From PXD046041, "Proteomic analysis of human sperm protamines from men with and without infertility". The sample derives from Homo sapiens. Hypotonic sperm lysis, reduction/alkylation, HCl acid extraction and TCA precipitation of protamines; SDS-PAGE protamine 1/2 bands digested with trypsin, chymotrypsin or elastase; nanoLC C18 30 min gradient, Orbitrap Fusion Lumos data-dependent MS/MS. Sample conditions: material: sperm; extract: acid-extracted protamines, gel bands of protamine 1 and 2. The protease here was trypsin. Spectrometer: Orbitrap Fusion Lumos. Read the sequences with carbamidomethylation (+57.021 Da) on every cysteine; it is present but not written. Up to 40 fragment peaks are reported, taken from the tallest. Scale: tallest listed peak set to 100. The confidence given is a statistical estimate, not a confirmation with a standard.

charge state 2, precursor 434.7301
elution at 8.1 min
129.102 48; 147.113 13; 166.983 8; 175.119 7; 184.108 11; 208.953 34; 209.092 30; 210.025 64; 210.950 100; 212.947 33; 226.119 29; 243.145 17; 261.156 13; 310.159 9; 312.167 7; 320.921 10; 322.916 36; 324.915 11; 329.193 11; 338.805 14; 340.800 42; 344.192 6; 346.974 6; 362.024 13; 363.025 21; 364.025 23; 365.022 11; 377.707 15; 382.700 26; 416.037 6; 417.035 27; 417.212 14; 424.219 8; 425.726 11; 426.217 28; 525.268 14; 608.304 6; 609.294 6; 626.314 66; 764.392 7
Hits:
1. NKTTYNK [very high, 99%]
Modified residues: none
Molecular formula: C37H61N11O13
Explained intensity: 32%
Bonds covered: 6 of 6
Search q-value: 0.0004
Neutral mass: 867.446 Da
Order taken from the database: none
Annotated peaks:
- 147.113: y(1) +K
- 261.156: y(2) +N
- 424.219: y(3) +Y
- 525.268: y(4) +T
- 626.314: y(5) +T
- 377.707: y(6)^2 +K
- 243.145: b(2) +NK
- 344.192: b(3) +T
- 608.304: b(5) +TY
- 129.102: y(1)-H2O
- 226.119: b(2)-NH3
- 425.726: precursor-H2O^2
- 426.217: precursor-NH3^2